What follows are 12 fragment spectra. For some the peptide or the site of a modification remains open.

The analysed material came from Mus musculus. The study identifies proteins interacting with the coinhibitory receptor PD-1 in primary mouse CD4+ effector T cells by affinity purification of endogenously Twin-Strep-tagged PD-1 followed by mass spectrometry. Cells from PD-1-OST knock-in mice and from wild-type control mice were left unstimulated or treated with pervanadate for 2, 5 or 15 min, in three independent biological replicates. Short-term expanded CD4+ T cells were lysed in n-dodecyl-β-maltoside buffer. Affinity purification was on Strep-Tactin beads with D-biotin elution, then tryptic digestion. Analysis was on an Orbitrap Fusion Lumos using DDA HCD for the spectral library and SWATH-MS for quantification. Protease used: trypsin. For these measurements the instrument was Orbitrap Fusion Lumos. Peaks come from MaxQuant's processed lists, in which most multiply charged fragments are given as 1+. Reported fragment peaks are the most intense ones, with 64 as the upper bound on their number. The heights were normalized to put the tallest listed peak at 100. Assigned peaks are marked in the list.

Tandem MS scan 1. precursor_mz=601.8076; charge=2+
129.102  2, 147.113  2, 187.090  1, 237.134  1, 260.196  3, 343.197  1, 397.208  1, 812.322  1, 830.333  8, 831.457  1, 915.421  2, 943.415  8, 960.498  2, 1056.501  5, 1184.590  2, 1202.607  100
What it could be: not identified

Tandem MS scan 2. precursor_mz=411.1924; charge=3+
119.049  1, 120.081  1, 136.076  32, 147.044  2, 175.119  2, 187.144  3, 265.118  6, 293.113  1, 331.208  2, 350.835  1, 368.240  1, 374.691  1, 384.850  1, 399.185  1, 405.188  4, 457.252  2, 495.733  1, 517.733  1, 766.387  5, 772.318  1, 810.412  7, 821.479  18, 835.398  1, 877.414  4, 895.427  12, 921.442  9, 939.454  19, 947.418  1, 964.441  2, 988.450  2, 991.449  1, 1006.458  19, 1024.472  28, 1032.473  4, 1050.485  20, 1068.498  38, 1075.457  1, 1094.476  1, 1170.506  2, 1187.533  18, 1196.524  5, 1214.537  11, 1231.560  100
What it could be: no confident match

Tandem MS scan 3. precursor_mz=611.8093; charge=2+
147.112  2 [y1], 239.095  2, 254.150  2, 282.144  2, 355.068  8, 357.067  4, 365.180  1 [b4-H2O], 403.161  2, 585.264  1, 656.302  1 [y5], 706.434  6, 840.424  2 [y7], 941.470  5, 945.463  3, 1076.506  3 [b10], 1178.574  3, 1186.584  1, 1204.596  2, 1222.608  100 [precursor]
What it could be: {"LDPGAIMEQVK + a sodium ion in place of a proton (+21.982 Da) (site open)": "40%"}

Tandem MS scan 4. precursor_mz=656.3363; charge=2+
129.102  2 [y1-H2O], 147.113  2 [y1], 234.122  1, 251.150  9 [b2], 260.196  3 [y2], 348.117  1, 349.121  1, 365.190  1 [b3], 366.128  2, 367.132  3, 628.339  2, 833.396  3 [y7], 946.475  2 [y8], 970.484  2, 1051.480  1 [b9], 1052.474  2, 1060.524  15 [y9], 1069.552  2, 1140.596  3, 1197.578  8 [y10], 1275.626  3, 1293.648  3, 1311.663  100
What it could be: {"LHNLNQESDLK as its M+1 isotope": "90%"}
Matched intensity: 27%
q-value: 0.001

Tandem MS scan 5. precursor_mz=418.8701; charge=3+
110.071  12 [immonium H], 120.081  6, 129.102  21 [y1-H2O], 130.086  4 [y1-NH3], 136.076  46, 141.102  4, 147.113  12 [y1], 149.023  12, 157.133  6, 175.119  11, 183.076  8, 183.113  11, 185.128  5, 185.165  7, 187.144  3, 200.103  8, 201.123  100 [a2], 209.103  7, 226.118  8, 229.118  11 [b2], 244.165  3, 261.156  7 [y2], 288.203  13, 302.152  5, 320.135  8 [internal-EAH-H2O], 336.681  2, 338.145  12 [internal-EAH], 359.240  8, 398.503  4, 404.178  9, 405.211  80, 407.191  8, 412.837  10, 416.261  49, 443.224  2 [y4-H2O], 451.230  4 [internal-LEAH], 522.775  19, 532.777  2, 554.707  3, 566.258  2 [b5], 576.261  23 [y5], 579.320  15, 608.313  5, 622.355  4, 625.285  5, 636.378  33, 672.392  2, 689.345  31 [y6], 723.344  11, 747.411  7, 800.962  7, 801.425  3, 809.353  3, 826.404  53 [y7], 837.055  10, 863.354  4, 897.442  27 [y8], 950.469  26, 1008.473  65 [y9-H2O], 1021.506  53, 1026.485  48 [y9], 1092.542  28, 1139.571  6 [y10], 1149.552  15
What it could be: {"DLEAHIDT[+27.9949]ANK": "85%"}
Matched intensity: 43%
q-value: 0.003

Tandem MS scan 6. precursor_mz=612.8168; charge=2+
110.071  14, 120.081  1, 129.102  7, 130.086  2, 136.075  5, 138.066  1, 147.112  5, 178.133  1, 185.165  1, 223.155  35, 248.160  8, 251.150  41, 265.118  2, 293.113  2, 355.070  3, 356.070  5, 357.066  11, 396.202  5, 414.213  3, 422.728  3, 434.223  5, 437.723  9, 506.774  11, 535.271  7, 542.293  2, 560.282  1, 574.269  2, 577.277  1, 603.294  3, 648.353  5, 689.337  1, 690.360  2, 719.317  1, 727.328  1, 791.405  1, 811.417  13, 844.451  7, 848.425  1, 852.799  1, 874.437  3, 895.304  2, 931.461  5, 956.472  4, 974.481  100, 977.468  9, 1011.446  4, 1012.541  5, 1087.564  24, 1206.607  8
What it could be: unidentified

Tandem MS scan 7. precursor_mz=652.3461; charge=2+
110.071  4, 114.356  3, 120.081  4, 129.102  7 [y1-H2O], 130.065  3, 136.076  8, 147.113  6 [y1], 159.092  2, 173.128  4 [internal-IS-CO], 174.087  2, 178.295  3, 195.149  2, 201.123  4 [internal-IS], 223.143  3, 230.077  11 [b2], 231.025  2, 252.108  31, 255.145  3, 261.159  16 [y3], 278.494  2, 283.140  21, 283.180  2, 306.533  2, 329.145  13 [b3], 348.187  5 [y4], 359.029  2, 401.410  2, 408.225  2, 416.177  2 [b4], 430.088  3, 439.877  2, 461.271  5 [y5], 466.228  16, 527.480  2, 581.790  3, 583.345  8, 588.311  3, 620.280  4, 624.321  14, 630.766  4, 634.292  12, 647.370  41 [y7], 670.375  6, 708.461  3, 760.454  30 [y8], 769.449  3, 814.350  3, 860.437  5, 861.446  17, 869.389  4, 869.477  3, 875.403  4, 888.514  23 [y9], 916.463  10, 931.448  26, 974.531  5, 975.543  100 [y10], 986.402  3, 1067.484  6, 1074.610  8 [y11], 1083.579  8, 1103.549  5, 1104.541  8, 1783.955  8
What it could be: {"NS[+27.9949]VSQISVLSGGK": "60%", "[+27.9949]-NSVSQISVLSGGK": "30%"}

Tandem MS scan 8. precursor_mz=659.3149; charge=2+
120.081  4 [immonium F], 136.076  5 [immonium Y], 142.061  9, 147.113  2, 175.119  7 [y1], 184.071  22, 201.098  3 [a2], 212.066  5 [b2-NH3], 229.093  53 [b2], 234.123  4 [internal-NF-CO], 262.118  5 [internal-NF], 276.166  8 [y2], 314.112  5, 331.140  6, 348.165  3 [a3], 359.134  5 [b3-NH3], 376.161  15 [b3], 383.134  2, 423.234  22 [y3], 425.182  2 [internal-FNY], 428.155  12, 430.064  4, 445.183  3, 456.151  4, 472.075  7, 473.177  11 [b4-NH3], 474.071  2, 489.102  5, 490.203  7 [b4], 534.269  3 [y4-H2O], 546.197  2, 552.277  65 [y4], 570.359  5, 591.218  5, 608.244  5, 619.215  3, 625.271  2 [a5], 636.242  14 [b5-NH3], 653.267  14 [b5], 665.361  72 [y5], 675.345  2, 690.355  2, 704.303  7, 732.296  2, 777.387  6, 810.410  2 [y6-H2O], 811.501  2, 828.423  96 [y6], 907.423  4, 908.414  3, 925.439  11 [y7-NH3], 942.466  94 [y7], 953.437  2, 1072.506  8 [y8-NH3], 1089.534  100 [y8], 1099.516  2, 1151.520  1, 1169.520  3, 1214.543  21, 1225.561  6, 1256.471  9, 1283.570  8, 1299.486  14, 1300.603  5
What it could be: {"[+57.0215]-GNFNYIEFTR": "45%"}

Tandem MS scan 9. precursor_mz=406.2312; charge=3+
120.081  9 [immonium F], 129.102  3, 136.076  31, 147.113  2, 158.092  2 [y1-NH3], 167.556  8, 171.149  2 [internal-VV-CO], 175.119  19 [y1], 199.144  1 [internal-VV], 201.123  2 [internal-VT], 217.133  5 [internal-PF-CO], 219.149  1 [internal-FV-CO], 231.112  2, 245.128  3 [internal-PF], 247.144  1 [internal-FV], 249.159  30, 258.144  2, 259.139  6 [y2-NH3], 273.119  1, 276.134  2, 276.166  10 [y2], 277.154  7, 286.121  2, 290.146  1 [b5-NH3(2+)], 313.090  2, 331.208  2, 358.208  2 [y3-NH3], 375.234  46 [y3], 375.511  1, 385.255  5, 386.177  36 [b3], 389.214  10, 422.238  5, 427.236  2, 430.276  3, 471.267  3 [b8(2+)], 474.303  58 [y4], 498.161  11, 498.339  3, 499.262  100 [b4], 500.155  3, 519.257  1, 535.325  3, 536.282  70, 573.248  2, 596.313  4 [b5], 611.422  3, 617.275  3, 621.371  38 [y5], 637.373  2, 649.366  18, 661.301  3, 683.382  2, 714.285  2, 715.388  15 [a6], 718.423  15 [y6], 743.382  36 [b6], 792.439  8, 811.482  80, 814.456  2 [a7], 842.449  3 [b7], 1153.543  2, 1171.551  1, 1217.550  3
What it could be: {"[+57.0215]-RGDLPFVVTR": "65%", "RGD[+57.0215]LPFVVTR": "5%"}

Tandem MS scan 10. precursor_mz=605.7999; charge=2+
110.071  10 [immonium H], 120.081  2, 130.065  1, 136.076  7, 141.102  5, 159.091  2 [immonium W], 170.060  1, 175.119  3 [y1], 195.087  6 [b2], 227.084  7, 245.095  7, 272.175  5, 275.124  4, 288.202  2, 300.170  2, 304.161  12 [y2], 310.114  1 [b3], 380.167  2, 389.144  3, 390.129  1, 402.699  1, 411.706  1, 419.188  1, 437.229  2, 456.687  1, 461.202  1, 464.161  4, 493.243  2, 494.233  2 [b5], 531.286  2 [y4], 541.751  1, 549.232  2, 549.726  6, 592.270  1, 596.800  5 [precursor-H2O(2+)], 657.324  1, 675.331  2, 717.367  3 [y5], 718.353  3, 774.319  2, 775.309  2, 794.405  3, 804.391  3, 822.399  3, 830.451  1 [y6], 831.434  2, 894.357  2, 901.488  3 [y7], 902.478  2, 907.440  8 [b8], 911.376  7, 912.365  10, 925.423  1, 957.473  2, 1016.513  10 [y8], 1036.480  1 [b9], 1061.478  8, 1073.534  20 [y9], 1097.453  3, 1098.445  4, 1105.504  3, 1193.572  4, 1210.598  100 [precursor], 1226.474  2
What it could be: {"HGN[+0.9840]ALWLNER": "75%", "HGNALWLN[+0.9840]ER": "25%"}

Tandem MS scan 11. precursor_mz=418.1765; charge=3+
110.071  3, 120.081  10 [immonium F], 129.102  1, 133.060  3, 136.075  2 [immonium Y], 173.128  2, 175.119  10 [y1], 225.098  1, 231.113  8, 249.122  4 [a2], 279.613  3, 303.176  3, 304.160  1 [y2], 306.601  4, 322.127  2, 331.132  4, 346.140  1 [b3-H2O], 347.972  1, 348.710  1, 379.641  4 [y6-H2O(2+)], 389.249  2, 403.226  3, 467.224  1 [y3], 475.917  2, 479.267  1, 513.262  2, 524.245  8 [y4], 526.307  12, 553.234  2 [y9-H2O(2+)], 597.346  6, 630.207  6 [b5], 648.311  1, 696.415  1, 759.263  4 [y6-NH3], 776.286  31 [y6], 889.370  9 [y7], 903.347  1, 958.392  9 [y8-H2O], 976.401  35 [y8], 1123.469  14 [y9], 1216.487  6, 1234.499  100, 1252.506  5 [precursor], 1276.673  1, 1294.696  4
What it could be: {"EFSIDVGYER plus a calcium ion in place of two protons (+37.947 Da), site not determined": "90%"}

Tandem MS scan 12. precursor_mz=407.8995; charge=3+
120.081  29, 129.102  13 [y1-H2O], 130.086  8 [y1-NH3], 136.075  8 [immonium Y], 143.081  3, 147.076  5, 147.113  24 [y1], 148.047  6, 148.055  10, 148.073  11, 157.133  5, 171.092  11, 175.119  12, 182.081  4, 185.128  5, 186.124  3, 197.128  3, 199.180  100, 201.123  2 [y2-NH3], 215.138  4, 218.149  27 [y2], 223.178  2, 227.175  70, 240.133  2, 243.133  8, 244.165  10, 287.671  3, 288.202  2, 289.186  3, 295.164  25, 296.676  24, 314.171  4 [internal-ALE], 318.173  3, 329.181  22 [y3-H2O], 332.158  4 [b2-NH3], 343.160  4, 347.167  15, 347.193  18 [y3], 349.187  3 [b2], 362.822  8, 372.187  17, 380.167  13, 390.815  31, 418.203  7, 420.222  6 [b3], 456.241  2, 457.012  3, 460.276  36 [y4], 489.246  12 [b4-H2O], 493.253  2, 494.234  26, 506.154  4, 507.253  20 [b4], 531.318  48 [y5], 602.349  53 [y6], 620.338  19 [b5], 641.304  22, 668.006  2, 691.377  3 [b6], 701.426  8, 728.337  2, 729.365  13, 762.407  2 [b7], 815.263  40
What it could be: {"[+57.0215]-YKASIAALEAK": "60%", "YK[+57.0215]ASIAALEAK": "15%"}